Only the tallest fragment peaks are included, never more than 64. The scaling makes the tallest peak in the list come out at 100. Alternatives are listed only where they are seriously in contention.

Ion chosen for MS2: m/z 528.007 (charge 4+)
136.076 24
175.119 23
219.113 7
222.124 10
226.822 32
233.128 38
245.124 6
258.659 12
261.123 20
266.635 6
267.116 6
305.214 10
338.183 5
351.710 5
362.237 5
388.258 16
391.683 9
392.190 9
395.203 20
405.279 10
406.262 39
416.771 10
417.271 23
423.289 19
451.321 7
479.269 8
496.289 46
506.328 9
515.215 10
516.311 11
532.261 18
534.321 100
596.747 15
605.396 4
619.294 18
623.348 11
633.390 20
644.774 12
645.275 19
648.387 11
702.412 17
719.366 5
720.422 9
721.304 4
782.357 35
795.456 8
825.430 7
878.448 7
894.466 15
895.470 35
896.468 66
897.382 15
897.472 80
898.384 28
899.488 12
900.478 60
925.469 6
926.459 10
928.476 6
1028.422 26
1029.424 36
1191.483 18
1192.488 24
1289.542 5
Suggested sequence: (tmtpro)-TQVSTPYMDYSHGYR
Confidence: 0.99
PTMs: a TMTpro tag on the N-terminus
Elemental formula: C87[13C]7H138N22[15N]2O29S
Theoretical neutral mass: 2107.9958 Da
Backbone bonds with an ion: 14 of 14
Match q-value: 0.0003
Protein's organism: Bdellovibrio bacteriovorus
Observed mass: 2107.999 Da
Peak labels: 175.119 [y1 +R]; 338.183 [y2 +Y]; 395.203 [y3 +G]; 532.261 [y4 +H]; 266.635 [y4++]; 619.294 [y5 +S]; 782.357 [y6 +Y]; 391.683 [y6++]; 897.382 [y7 +D]; 1028.422 [y8 +M]; 1191.483 [y9 +Y]; 644.774 [y10++ +P]; 406.262 [b1 +(tmtpro)-T]; 534.321 [b2 +Q]; 633.390 [b3 +V]; 720.422 [b4 +S]; 516.311 [b2-H2O]; 702.412 [b4-H2O]; 506.328 [a2]; 605.396 [a3]; 136.076 [immonium Y]; 305.214 [whole tag]; 645.275 [y10++ M+1]; 1192.488 [y9 M+1]

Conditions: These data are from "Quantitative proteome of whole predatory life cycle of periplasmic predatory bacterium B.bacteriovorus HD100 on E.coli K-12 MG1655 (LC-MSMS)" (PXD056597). Species: Bdellovibrio bacteriovorus HD100. Recorded for this sample: strain: HD100 and K-12 MG1655; material: cell pellet; genotype: wild type; medium: Ca/HEPES buffer. Proteolysis was carried out with trypsin. Which instrument? Orbitrap Fusion Lumos.